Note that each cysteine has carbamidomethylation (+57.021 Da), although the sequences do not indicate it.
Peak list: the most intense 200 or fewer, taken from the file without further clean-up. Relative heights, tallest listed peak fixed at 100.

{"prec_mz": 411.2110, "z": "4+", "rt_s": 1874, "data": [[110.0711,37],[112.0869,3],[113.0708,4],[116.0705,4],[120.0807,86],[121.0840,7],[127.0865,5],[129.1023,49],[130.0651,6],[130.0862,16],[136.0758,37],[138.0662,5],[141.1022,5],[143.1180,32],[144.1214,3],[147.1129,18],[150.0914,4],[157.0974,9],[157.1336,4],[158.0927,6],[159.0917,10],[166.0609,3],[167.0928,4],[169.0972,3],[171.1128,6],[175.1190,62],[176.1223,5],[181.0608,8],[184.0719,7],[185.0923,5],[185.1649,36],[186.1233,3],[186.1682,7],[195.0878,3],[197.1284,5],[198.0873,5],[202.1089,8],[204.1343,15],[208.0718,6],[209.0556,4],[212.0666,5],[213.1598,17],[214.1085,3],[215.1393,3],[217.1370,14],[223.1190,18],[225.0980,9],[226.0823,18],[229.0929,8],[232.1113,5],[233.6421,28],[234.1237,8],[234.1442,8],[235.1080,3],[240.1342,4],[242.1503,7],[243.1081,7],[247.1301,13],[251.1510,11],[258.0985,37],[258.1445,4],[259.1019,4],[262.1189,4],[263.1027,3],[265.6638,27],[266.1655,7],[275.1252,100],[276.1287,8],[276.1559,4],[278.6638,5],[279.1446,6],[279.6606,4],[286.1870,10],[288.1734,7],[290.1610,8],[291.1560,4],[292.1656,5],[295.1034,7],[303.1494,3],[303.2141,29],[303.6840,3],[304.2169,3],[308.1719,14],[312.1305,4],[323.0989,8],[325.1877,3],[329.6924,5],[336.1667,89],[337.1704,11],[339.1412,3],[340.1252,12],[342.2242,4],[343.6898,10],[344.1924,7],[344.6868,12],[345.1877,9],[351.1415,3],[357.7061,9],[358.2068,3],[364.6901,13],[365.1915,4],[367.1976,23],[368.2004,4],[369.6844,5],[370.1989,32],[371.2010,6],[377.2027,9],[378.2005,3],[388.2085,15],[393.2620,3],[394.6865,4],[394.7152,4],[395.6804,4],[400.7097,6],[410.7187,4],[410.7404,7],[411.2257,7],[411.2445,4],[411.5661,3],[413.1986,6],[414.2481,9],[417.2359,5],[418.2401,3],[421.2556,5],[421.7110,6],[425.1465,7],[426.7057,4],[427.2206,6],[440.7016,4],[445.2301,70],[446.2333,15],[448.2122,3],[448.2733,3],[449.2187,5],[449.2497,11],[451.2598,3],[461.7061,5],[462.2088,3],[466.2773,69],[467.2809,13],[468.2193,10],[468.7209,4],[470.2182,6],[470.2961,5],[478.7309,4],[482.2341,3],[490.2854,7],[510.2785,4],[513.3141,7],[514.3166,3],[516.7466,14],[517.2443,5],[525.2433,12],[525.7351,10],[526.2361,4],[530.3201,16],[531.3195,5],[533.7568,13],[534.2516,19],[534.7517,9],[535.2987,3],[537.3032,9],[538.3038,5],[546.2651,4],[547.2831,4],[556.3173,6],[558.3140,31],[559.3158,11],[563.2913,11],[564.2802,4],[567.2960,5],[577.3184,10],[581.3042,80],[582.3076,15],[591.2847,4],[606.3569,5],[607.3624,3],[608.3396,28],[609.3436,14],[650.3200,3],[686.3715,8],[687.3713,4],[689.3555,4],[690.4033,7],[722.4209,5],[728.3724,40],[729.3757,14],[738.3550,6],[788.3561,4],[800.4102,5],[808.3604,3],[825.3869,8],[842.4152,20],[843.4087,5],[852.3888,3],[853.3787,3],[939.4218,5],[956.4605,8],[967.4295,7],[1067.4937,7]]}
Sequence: HHLGIQNNFDYKR
Estimated confidence: very strong
Next best: none found
Mods: none
Matched intensity: 55%
From protein: Deoxynucleoside triphosphate triphosphohydrolase SAMHD1 (SAMHD1, Q9Y3Z3)
Protein positions: 321-333
Protein's organism: Homo sapiens
Measured neutral mass: 1640.815 Da
Explained peaks: b2 at 275.1252, immonium F at 120.0807, y4 at 581.3042, b4 at 445.2301, y3 at 466.2773, y1 at 175.1190, y5 at 728.3724, immonium Y at 136.0758, immonium H at 110.0711, int(LG-CO) at 143.1180, b3-H2O at 370.1989, b5 at 558.3140, y2 at 303.2141, y3²⁺ at 233.6421, y6 at 842.4152, y8-NH3²⁺ at 534.2516, b4²⁺ at 223.1190, a5 at 530.3201, b3 at 388.2085, y4+i at 582.3076, b4+i at 446.2333, int(HLG) at 308.1719, y5+i at 729.3757, a2 at 247.1301, y8-H2O²⁺ at 533.7568, y3+i at 467.2809, y5²⁺ at 364.6901, y4-H2O at 563.2913, b5+i at 559.3158, y3-NH3 at 449.2497, int(HL) at 251.1510, y2-NH3 at 286.1870, b6²⁺ at 343.6898, y8-NH3²⁺+i at 534.7517, y7 at 956.4605, b6 at 686.3715, b2+i at 276.1287, y6-NH3 at 825.3869, y3²⁺+i at 234.1442, int(NF-CO) at 234.1237, int(NN) at 229.0929, y8-NH3 at 1067.4937, immonium F+i at 121.0840, int(QN) at 243.1081, int(IQ) at 242.1503, b6²⁺+i at 344.1924, b7²⁺ at 400.7097, y6²⁺ at 421.7110, b4-H2O at 427.2206, y1-NH3 at 158.0927, b3-H2O+i at 371.2010, int(LG) at 171.1128, y6-NH3²⁺ at 413.1986, y7-NH3²⁺ at 470.2182, b2²⁺ at 138.0662, int(HLGI) at 421.2556, int(YK) at 292.1656, y1+i at 176.1223, a5+i at 531.3195, b8-NH3²⁺ at 449.2187, a4 at 417.2359, b7 at 800.4102, b5²⁺ at 279.6606, y4-NH3 at 564.2802, int(NF) at 262.1189, y7²⁺ at 478.7309, y5²⁺+i at 365.1915, b6+i at 687.3713, y4²⁺ at 291.1560, immonium R-NH3 at 112.0869, y2+i at 304.2169, int(LG-CO)+i at 144.1214, int(FD) at 263.1027, int(FD-CO) at 235.1080

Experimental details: Derived from Homo sapiens. The sample: clinical group: histologically normal; time: adult; material: B cells; extract: SDS-PAGE gel protein fractionation; method: gel fractionation, LTQ Orbitrap Elite; fraction: 17. Precursor fragmentation: HCD.